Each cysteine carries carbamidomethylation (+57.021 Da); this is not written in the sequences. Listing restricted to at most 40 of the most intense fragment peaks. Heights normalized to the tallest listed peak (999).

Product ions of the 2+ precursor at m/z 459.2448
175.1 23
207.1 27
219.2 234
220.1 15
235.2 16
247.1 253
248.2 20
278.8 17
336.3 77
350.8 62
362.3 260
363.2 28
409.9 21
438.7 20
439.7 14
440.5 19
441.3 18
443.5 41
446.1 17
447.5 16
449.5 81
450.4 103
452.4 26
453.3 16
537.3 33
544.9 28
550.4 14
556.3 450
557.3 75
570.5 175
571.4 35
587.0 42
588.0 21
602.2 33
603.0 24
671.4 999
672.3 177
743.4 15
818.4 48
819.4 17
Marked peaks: 175.1 = y_1+, 556.3 = y_5+, 671.4 = y_6+, 336.3 = y_6++, 818.4 = y_7+, 409.9 = y_7++, 247.1 = b_2+, 362.3 = b_3+, 743.4 = b_7+, 219.2 = a_2+, 450.4 = precursor-H2O++, 363.2 = b_3+ iso1, 557.3 = y_5+ iso1, 672.3 = y_6+ iso1, 819.4 = y_7+ iso1
Possible peptides: {"VFDPNAVR": "confident, 98%"}
Monoisotopic mass: 916.4767 Da
Precursor error: -1.8 ppm
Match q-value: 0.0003
Neutral mass: 916.475 Da

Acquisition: Sample source (organism): Magallana gigas. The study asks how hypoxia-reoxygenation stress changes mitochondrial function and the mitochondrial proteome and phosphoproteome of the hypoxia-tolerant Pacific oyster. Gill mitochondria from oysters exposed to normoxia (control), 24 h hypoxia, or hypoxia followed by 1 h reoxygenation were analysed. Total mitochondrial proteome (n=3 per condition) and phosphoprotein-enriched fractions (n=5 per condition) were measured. Experimental condition: material: gill mitochondria; extract: phosphoprotein-enriched mitochondrial proteins. The peptides come from proteins digested with trypsin. Fragmentation mode: CID. Expect fragment mass errors of up to 0.5 m/z.